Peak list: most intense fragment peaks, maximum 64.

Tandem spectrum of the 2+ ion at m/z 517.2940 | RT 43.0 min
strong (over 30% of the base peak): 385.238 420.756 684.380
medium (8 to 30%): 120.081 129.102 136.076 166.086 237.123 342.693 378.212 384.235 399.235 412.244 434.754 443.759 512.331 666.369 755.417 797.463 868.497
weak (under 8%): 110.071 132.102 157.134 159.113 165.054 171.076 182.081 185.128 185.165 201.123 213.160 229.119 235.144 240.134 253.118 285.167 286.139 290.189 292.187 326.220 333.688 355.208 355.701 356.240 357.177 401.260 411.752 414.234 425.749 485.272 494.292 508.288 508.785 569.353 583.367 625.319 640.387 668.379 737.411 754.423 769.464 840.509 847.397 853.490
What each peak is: y(1) at 166.09, y(2) at 237.12, b(2) at 285.17, b(3) at 384.24, b(4) at 512.33, b(5) at 569.35, b(6) at 684.38, b(6)(2+) at 342.69, b(7) at 797.46, b(7)(2+) at 399.24, b(8) at 868.50, b(8)(2+) at 434.75, b(6)-18 at 666.37, b(6)-18(2+) at 333.69, b(8)-18(2+) at 425.75, a(3) at 356.24, a(7) at 769.46, a(8) at 840.51, p-18(2+) at 508.29, p-17(2+) at 508.79, internal-LA-28 at 157.13, internal-LA at 185.13, internal-DL-28 at 201.12, internal-DL at 229.12, internal-GDL at 286.14, internal-GDLA at 357.18, internal-KGDL at 414.23, immonium F at 120.08
First choice: RQVKGDLAF
P(correct): 99%
Mass error: +1.8 ppm; Bond coverage: 7 of 8; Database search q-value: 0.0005; Protein match: NF-kappa-B inhibitor alpha (NFKBIA, P25963); Location: 95-103; Order not fixed by the main ion series: R1-Q2

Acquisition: Origin (species): Homo sapiens. Conditions of this sample: extract: HLA-I bound peptides (immunoprecipitation). Data were acquired on peptides that had not been treated with a protease. The instrument in this experiment was Orbitrap Fusion Lumos; ions were fragmented by HCD.